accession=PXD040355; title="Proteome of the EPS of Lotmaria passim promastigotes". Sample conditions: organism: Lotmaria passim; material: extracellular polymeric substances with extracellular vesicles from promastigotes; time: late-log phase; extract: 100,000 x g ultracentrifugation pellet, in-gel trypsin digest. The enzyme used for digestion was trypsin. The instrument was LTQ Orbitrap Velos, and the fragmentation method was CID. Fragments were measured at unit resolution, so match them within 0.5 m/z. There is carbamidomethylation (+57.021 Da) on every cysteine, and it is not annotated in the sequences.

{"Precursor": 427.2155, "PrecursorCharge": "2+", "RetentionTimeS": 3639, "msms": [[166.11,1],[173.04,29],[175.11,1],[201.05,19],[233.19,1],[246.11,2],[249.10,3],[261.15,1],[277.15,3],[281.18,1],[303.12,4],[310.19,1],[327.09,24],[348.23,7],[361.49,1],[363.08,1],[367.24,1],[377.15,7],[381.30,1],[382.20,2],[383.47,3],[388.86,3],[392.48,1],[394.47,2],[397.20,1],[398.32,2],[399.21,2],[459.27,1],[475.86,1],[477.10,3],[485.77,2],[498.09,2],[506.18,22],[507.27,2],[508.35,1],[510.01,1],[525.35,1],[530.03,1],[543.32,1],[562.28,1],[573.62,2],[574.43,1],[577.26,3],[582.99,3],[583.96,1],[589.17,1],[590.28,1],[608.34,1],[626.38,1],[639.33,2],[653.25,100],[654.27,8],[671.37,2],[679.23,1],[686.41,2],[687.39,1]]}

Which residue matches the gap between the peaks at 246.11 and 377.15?
Difference 131.04, in line with methionine (M) (residue mass 131.04).

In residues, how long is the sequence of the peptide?
It has 7 residues.

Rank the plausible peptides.
SLFEMAR [secure]

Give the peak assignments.
mz,ion
173.04,a2
201.05,b2
246.11,y2
327.09,y5++
348.23,b3
377.15,y3
477.10,b4
506.18,y4
507.27,y4 13C
653.25,y5
654.27,y5 13C

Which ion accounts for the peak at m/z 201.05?
Peak at m/z 201.05, assigned b2: the first 2 residues (SL), charge 1+.